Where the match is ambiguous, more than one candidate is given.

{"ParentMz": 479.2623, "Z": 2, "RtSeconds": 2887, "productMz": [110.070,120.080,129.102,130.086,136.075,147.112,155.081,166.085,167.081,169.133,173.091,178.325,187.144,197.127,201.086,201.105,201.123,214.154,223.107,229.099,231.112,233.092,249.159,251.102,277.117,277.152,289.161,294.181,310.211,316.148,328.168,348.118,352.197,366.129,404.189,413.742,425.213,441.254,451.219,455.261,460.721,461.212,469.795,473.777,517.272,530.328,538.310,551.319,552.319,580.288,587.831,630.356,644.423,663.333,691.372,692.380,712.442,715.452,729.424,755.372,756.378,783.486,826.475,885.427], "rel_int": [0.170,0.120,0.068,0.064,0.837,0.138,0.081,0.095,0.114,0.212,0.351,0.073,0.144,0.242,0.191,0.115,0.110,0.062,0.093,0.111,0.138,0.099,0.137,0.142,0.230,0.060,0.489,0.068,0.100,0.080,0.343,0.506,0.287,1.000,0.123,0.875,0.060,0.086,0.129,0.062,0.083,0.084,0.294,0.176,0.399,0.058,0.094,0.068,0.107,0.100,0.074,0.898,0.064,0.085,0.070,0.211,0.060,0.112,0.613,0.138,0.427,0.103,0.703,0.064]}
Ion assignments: y2 289.161; y3 404.189; y4 517.272; y5 630.356; y6 729.424; y7 826.475; y7 2+ 413.742; b2 229.099; b3 328.168; b4 441.254; a2 201.105; internal PVL 310.211
Plausible peptides: {"MPVLIDNR": 0.99}
Mods: none; Elemental formula: C41H72N12O12S; Mass error: -1.3 ppm; Matched intensity: 36%; Bonds covered: 6 of 7; Protein: Glutathione S-transferase, C-terminal-like protein (AAT19DRAFT_8789, A0A2T0AI77); Neutral mass: 956.510 Da

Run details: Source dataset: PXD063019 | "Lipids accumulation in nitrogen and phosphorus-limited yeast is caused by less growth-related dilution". Organisms in this study: Yarrowia lipolytica and Rhodotorula toruloides. Conditions of this sample: strain: IFO0880; material: cells; method: label-free data-dependent acquisition, Orbitrap Fusion Lumos. Digestion enzyme: trypsin. Fragmentation technique: HCD.